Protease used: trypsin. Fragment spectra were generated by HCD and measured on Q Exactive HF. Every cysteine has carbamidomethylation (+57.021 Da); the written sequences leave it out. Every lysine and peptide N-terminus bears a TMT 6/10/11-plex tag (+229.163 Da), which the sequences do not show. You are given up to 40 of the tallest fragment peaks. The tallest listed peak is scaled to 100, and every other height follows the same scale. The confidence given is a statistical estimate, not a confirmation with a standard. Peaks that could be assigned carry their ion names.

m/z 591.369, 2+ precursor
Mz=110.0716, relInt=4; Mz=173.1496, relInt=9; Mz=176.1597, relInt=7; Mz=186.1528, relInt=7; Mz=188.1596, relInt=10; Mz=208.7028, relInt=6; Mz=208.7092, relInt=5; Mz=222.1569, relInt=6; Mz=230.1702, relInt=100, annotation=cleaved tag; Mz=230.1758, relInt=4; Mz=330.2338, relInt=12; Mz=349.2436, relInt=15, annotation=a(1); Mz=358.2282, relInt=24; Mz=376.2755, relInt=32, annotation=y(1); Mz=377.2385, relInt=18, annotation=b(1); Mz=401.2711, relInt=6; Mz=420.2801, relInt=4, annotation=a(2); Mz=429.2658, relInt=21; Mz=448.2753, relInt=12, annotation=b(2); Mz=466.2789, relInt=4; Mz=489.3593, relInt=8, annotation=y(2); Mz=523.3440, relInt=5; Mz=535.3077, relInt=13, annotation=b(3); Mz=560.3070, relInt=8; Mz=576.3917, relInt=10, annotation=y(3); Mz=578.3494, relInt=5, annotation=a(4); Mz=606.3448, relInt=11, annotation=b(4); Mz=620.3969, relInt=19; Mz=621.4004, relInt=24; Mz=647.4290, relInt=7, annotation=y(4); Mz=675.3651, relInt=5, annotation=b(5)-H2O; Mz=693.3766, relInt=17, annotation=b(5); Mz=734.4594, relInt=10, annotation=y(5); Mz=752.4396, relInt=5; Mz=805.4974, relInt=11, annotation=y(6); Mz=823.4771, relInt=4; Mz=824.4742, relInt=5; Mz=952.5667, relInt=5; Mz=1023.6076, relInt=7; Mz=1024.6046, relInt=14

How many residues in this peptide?
A total of 7 residues.

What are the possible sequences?
FASASIK 0.95

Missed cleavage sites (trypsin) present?
No.